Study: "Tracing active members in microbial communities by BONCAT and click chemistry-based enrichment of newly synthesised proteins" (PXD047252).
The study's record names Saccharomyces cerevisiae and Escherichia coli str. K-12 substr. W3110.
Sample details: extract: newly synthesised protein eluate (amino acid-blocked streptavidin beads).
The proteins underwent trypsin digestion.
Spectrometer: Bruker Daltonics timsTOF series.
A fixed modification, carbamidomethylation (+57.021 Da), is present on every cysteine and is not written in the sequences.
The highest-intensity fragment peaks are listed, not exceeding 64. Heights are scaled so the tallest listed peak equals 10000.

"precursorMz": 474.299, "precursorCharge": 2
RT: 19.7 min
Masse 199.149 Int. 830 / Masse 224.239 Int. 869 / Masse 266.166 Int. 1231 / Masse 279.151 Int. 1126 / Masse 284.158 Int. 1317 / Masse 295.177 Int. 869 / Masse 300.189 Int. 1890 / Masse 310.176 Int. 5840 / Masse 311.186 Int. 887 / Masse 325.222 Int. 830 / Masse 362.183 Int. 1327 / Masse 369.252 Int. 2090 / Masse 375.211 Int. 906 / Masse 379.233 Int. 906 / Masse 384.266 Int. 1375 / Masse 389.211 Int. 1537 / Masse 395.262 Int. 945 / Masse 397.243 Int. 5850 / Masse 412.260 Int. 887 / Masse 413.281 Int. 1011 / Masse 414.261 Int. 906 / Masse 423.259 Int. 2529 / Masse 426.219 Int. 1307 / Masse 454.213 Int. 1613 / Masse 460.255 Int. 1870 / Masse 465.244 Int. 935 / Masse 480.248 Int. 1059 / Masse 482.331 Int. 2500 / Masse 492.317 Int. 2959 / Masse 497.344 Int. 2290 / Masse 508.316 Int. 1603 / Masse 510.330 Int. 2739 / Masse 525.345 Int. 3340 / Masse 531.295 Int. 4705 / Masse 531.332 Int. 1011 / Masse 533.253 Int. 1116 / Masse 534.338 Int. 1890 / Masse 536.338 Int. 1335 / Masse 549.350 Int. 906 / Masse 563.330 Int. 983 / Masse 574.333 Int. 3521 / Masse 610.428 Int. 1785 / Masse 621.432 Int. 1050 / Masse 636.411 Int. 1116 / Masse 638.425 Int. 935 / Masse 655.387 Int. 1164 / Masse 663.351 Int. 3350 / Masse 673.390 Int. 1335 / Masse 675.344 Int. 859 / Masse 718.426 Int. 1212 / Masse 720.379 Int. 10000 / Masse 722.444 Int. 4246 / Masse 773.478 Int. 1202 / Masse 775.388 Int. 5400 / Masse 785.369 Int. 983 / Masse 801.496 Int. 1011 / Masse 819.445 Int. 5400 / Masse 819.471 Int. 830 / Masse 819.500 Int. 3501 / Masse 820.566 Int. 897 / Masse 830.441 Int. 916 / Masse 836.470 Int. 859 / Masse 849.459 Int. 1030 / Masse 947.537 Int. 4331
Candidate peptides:
1. KPSVILYK - confident, 99%
Elemental formula: C46H78N10O11
Theoretical neutral mass: 946.5852 Da
Species: Escherichia coli
Residues whose order the peaks leave open: S3-V4
Fragment matches:
310.176	y2
423.259	y3
536.338	y4
722.444	y6
819.500	y7
412.260	b4
525.345	b5
638.425	b6
801.496	b7
295.177	b3-H2O
508.316	b5-NH3
497.344	a5
610.428	a6
397.243	internal PSVI
510.330	internal PSVIL
673.390	internal PSVILY